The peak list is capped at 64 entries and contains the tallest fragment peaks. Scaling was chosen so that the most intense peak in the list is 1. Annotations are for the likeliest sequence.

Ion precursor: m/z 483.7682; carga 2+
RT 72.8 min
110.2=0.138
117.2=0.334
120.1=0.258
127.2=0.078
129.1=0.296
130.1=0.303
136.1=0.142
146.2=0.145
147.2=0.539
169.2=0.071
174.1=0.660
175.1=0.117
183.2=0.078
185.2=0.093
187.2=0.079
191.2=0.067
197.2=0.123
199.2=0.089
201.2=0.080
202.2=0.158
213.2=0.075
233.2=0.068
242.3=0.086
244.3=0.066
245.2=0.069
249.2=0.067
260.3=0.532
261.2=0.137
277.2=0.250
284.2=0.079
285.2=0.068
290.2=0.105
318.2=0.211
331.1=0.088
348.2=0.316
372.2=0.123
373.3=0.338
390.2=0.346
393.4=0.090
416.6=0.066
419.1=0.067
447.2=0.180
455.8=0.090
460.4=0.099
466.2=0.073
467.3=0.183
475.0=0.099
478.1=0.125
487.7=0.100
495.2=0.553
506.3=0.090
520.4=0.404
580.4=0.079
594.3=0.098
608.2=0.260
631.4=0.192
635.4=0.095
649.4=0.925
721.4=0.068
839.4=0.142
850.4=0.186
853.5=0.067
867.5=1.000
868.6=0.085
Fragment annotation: 147.2 is y1; 260.3 is y2; 373.3 is y3; 520.4 is y4; 649.4 is y5; 867.5 is y6; 318.2 is b2; 447.2 is b3; 594.3 is b4; 129.1 is y1-18; 130.1 is y1-17; 242.3 is y2-18; 631.4 is y5-18; 290.2 is a2; 419.1 is a3; 475.0 is parent-18^2; 120.1 is imm F; 868.6 is y6 13C
Assignment: VW(+31.99)EFLLK, 90%
Modifications: dioxidation on W2; Formula: C48H71N9O12; Error: -0.4 ppm; Matched intensity: 47%; Protein match: Putative virion structural protein 2 (SPN3US_0048, G5DEE1); Location: 607-613; Organism: Salmonella phage; Precursor neutral mass: 965.522 Da; Stretches of unproven order: none

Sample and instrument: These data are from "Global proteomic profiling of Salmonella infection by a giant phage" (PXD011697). Species of origin: Salmonella phage SPN3US. Sample details: material: cells; medium: M9CA medium with glucose. Cleavage enzyme: trypsin. For these measurements the instrument was Orbitrap Fusion Lumos. Fragment m/z values are accurate only to about 0.5.